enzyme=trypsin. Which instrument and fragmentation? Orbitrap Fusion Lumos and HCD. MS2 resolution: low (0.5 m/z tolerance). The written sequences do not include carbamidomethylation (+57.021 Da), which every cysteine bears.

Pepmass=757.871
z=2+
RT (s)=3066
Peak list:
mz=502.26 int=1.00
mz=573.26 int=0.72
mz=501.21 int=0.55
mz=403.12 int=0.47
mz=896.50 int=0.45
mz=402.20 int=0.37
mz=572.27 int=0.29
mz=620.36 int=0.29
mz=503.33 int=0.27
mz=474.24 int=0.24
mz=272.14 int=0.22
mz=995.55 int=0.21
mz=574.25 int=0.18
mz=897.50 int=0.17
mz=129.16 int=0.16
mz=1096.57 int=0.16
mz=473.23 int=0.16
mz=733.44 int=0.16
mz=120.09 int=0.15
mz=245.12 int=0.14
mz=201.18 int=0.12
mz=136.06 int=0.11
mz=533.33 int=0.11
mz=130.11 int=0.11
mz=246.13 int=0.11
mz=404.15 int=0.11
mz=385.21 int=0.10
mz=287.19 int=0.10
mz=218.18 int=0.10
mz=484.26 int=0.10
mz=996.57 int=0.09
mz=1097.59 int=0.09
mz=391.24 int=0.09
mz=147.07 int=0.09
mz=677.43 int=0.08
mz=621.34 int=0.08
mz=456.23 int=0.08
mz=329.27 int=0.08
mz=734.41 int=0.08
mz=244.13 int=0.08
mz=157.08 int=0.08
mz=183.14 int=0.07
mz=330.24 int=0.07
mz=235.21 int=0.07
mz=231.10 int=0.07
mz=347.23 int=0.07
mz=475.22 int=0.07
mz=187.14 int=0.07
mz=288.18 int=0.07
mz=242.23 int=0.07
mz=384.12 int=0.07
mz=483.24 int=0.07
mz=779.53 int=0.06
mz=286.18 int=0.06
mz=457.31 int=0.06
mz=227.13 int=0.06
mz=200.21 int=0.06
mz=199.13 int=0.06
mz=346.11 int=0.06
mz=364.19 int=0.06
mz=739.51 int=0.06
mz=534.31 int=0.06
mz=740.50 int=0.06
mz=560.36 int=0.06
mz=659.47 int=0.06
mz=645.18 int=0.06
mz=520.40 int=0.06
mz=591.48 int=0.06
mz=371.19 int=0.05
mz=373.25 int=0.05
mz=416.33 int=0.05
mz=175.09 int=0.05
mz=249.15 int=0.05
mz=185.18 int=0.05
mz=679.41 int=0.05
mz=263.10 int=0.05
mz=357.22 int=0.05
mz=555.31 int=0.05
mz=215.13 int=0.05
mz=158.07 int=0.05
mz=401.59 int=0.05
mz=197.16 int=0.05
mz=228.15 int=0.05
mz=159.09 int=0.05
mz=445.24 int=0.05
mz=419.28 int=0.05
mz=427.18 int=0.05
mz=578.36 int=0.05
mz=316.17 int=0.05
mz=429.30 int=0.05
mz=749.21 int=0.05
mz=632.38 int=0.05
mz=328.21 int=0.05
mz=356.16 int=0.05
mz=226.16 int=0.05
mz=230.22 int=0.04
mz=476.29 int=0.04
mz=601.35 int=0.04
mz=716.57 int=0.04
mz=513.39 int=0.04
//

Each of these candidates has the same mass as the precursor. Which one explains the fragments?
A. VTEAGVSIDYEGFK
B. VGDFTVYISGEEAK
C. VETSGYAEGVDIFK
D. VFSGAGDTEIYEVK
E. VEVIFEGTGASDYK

B, i.e. VGDFTVYISGEEAK. b and y ions matched: 4 for A, 15 for B, 5 for C, 5 for D and 3 for E.

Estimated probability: 0.99
Fragment annotation: b5-H2O 502.26, y8 896.50, y6 620.36, b5-H2O iso1 503.33, b3 272.14, y9 995.55, y8 iso1 897.50, a2 or y1-H2O 129.16, y10 1096.57, y7 733.44, imm(F) 120.09, y2-NH3 201.18, imm(Y) 136.06, y5 533.33, y2 218.18, y9 iso1 996.57, y10 iso1 1097.59, a4 391.24, y1 147.07, y6 iso1 621.34, y3-H2O 329.27, y7 iso1 734.41, a3 244.13, b2 157.08, y3 347.23, y2-H2O 200.21, b4 419.28, y4 476.29, b6-H2O 601.35